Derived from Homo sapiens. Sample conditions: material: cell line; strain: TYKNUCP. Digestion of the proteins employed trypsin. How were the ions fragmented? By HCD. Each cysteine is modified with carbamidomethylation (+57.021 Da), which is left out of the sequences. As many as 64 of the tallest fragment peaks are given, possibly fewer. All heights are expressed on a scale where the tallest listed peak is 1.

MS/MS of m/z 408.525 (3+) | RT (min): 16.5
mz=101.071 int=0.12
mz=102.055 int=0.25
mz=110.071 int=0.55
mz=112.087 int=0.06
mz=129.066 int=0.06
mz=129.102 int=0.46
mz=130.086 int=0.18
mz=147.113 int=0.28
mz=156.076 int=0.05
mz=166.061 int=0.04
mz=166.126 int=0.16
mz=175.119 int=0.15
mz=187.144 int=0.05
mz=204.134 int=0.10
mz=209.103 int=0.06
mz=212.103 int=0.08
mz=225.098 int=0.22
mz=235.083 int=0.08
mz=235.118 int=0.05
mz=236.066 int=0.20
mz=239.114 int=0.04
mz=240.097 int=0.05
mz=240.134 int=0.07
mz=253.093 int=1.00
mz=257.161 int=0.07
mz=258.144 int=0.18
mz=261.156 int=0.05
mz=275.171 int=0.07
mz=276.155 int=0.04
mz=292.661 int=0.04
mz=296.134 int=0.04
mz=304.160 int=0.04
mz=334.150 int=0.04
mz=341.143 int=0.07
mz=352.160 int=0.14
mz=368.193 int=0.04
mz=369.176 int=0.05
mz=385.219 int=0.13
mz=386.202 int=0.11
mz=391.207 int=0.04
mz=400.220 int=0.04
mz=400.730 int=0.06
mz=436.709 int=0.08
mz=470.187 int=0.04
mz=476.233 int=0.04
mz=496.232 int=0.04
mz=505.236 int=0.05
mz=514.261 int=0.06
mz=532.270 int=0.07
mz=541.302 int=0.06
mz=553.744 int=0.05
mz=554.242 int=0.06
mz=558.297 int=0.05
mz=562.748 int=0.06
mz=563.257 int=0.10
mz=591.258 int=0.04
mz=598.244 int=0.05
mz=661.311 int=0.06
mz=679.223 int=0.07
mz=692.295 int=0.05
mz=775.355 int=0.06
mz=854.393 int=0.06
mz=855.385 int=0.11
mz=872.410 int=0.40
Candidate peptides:
* VDHPNEEQQK | 99%
Mods: none
Calculated mass: 1222.5578 Da
Explained intensity: 56%
Backbone bonds with an ion: 8 of 9
Protein match: Fermitin family homolog 1 (FERMT1, Q9BQL6)
Position in protein: 18-27
Protein's organism: Homo sapiens
Precursor neutral mass: 1222.553 Da
Order not shown by the fragments: E7-Q8
Assigned peaks: 110.07 (immonium H), 129.10 (y1-H2O), 872.41 (y7), 147.11 (y1), 102.06 (immonium E), 130.09 (y1-NH3), 258.14 (y2-NH3), 352.16 (b3), 385.22 (y3-H2O), 101.07 (immonium Q), 386.20 (y3-NH3), 855.39 (y7-NH3), 563.26 (b5), 436.71 (y7^2), 257.16 (y2-H2O), 532.27 (y4), 275.17 (y2), 341.14 (internal PNE), 562.75 (y9^2), 775.36 (y6), 854.39 (y7-H2O), 661.31 (y5), 554.24 (y9-NH3^2), 514.26 (y4-H2O), 553.74 (y9-H2O^2), 598.24 (internal PNEEQ), 505.24 (y8^2), 692.30 (b6), 334.15 (b3-H2O), 496.23 (y8-H2O^2), 470.19 (internal PNEE)